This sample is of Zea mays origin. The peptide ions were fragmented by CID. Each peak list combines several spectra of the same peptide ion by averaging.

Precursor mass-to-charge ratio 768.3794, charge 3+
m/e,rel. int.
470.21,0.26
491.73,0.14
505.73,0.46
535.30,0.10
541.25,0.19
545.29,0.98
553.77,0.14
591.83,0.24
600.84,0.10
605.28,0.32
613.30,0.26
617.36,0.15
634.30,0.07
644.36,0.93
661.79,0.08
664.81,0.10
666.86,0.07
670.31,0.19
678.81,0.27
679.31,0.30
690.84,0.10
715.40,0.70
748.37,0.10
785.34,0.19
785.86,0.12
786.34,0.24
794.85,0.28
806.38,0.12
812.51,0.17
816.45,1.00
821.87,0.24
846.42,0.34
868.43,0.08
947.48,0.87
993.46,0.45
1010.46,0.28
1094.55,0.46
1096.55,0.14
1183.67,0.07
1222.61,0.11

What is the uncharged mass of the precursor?
It comes to 2302.116 Da, via (m/z − 1.00728) × 3.

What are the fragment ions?
ion	m/z
y5	545.29
y6	644.36
y7	715.40
y8	816.45
y9	947.48
y10	1094.55
y11	1222.61
b6	613.30
b8	785.34
b10^2+	470.21
b11	1010.46
b11^2+	505.73
b12^2+	541.25
b13^2+	605.28
b14^2+	678.81
b16^2+	794.85
b14-NH3^2+	670.31
b16-H2O^2+	785.86
b16-NH3^2+	786.34
b17-NH3^2+	821.87
b14^2+ isotope	679.31

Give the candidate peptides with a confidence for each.
1. FSHAVADGPGAAQFMTAVGELAR	99%

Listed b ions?
b6, b8, b10, b11, b12, b13, b14 and b16.